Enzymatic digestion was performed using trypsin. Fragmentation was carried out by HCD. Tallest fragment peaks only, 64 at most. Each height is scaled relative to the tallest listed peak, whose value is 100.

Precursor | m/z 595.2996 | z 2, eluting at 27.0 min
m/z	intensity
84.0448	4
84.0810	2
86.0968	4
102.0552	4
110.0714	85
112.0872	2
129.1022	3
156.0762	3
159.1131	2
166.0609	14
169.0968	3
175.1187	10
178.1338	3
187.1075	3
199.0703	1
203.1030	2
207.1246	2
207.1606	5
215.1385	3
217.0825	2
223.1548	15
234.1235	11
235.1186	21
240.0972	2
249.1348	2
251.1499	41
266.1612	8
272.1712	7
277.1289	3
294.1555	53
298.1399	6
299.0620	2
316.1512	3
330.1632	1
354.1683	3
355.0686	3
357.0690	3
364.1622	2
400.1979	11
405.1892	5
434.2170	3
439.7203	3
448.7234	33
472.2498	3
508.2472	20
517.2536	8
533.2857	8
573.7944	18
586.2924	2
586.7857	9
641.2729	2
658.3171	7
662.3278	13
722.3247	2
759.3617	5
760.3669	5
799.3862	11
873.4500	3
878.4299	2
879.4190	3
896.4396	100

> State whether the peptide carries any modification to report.
Reportable modification: yes; carbamylation on the N-terminus.

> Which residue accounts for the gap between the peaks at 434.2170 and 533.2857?
The spacing comes out at 99.0687. That corresponds to valine (V), residue mass 99.0684.

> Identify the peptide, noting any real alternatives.
  [Carbamyl]-LHPHEVMQR - high

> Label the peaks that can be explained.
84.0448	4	Imm-E-H2O
84.0810	2	?
86.0968	4	Imm-L/I
102.0552	4	Imm-E
110.0714	85	Imm-H
112.0872	2	Imm-R-NH3
129.1022	3	a1+
156.0762	3	?
159.1131	2	?
166.0609	14	?
169.0968	3	?
175.1187	10	y1+
178.1338	3	?
187.1075	3	?
199.0703	1	?
203.1030	2	?
207.1246	2	int(HP-CO)
207.1606	5	?
215.1385	3	?
217.0825	2	?
223.1548	15	?
234.1235	11	?
235.1186	21	int(HP)
240.0972	2	?
249.1348	2	?
251.1499	41	?
266.1612	8	a2+
272.1712	7	?
277.1289	3	?
294.1555	53	b2+
298.1399	6	?
299.0620	2	?
316.1512	3	?
330.1632	1	?
354.1683	3	?
355.0686	3	?
357.0690	3	?
364.1622	2	int(PHE)
400.1979	11	y6++
405.1892	5	?
434.2170	3	y3+
439.7203	3	y7-H2O++
448.7234	33	y7++
472.2498	3	?
508.2472	20	b8++
517.2536	8	y8++
533.2857	8	y4+
573.7944	18	?
586.2924	2	p-H2O++
586.7857	9	p-NH3++
641.2729	2	?
658.3171	7	?
662.3278	13	y5+
722.3247	2	int(PHEVMQ)
759.3617	5	?
760.3669	5	?
799.3862	11	y6+
873.4500	3	?
878.4299	2	y7-H2O+
879.4190	3	y7-NH3+
896.4396	100	y7+